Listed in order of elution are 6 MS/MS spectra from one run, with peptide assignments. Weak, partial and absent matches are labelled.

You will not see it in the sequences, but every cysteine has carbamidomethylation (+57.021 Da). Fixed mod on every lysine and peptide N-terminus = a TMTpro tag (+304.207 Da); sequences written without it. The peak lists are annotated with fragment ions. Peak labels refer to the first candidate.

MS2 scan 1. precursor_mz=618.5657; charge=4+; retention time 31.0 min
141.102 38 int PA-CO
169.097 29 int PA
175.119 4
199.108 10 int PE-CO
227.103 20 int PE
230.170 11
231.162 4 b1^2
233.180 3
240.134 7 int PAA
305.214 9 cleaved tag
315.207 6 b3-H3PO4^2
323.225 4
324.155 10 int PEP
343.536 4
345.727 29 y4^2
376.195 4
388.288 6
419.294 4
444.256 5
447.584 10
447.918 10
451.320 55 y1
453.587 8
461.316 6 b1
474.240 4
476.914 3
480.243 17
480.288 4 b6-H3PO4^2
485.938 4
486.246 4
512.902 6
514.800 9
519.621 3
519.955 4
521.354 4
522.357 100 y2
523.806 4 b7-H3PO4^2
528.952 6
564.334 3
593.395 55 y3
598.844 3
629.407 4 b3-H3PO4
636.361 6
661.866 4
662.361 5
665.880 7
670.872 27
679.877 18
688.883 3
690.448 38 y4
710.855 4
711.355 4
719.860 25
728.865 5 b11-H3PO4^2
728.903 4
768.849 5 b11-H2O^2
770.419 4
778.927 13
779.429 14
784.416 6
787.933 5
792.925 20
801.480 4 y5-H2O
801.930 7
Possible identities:
1. RVS(ph)SSRSVSGS(ph)PEPAAK selected as M+1: tentative
2. RVS(ph)SSRSVS(ph)GSPEPAAK selected as M+1: doubtful
The peaks do not settle the modification site.

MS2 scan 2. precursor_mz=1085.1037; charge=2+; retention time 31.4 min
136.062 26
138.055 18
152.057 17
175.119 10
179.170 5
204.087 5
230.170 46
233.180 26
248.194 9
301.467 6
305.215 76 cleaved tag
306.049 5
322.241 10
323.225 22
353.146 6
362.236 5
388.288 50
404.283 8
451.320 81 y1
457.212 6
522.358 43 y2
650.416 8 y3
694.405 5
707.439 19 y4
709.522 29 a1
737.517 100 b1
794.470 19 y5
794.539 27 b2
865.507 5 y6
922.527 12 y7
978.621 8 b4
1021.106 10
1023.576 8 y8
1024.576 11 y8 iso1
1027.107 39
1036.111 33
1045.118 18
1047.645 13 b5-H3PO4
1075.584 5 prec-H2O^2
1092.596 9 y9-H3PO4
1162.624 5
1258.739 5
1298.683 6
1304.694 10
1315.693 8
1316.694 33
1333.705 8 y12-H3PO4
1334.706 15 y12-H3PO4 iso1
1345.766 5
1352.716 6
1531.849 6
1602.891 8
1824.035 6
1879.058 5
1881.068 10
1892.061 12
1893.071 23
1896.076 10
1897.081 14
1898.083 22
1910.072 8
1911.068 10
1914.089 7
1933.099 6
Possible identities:
1. KGPSS(ph)TGASGQAK selected as M+1: fairly confident
Residues whose order the peaks leave open: P3-S4

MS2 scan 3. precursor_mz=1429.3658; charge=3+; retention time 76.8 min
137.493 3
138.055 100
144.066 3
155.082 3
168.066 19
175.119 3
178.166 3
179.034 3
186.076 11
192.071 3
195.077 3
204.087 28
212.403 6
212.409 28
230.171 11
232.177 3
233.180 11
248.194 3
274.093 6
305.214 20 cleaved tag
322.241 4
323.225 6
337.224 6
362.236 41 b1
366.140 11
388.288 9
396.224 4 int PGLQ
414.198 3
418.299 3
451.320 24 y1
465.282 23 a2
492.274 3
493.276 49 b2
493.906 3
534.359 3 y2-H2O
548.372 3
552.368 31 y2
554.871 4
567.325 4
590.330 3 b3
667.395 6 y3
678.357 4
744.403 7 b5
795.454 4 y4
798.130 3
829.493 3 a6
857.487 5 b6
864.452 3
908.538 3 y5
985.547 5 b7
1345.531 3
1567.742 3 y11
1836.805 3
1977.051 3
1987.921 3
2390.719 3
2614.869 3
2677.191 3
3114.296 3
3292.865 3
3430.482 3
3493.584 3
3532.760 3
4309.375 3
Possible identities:
1. GMPPGLQGQS(ph)VSSGSSEIKSDDEGDENLQDTK selected as M+1: doubtful
2. GMPPGLQGQSVSSGSSEIKS(ph)DDEGDENLQDTK selected as M+1: doubtful
3. GMPPGLQGQSVS(ph)SGSSEIKSDDEGDENLQDTK selected as M+1: doubtful
4. GMPPGLQGQSVSS(ph)GSSEIKSDDEGDENLQDTK selected as M+1: doubtful
The peaks do not settle the modification site.

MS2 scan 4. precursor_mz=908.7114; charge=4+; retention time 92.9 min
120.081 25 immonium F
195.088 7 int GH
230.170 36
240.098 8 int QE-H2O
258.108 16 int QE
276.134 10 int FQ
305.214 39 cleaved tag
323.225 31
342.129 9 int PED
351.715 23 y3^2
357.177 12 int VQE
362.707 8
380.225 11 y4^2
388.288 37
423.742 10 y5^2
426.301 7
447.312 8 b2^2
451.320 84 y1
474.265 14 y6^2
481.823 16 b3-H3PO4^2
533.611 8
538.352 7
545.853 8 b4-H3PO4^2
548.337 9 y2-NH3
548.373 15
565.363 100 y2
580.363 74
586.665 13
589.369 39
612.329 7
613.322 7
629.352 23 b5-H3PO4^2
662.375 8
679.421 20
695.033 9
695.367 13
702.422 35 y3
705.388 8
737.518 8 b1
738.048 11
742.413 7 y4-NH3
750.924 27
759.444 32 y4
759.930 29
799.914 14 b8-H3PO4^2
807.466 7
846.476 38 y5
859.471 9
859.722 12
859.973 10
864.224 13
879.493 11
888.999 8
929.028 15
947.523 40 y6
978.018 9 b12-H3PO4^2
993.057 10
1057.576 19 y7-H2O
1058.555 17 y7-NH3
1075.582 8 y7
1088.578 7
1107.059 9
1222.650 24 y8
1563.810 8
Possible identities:
1. KRS(ph)QS(ph)PEDLSGVQEVFQTSGHNK selected as M+1: fairly confident
2. KRS(ph)QSPEDLS(ph)GVQEVFQTSGHNK selected as M+1: doubtful
The peaks do not settle the modification site.
Residues whose order the peaks leave open: S3-V15

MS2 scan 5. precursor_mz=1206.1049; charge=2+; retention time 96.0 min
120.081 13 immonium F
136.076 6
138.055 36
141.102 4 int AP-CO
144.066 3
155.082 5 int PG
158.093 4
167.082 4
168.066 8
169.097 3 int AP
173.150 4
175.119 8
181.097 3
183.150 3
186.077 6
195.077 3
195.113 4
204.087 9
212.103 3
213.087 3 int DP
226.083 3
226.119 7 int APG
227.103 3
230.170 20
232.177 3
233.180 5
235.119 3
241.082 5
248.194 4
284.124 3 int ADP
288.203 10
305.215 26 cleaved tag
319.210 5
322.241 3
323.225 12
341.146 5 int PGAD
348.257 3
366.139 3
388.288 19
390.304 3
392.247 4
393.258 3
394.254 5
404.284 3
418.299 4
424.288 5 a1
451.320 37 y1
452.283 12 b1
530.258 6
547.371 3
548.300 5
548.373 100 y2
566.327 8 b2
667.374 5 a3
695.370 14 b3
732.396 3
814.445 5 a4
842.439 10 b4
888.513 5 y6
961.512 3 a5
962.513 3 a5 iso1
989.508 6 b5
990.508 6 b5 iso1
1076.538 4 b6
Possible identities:
1. FNEFFSQSCAPGADPK selected as M+1: confident
Residues whose order the peaks leave open: Q7-A10, P11-D14

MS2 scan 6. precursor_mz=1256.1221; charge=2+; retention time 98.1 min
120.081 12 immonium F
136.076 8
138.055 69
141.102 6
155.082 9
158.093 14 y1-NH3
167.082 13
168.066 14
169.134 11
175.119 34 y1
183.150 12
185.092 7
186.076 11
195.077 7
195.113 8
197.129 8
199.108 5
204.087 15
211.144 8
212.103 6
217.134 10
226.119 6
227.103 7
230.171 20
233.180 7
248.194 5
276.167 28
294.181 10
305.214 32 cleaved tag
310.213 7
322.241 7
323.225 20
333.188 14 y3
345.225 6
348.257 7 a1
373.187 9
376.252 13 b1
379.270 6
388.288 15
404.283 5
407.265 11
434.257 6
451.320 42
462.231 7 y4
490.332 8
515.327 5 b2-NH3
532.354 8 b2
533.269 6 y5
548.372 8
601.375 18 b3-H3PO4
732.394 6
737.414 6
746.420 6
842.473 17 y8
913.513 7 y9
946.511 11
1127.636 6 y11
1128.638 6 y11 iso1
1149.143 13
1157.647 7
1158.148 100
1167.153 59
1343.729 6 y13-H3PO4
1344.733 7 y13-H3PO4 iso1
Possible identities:
1. ARS(ph)IQEFS(ph)LTAPLVAESAR selected as M+1: fairly confident
2. ARS(ph)IQEFSLT(ph)APLVAESAR selected as M+1: doubtful
The peaks do not settle the modification site.
Residues whose order the peaks leave open: S3-S8, L9-T10, P12-V14, S17-A18

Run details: The sample analysed here came from Mus musculus. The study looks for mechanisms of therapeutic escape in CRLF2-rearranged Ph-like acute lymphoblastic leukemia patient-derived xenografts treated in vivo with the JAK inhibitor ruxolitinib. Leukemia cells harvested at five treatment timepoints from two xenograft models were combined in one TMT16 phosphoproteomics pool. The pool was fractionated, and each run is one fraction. Sample details: run type: fraction series; material: leukemia cells from xenograft; health: CRLF2-rearranged Ph-like B-cell acute lymphoblastic leukemia; treatment: ruxolitinib in vivo; extract: TiO2 phosphopeptide enrichment; mixed channels: ruxolitinib 0, 3, 7, 28, 56 days in two xenograft models; fraction: 20. The enzyme used for digestion was trypsin. Fragment spectra were generated by HCD and measured on Q Exactive HF.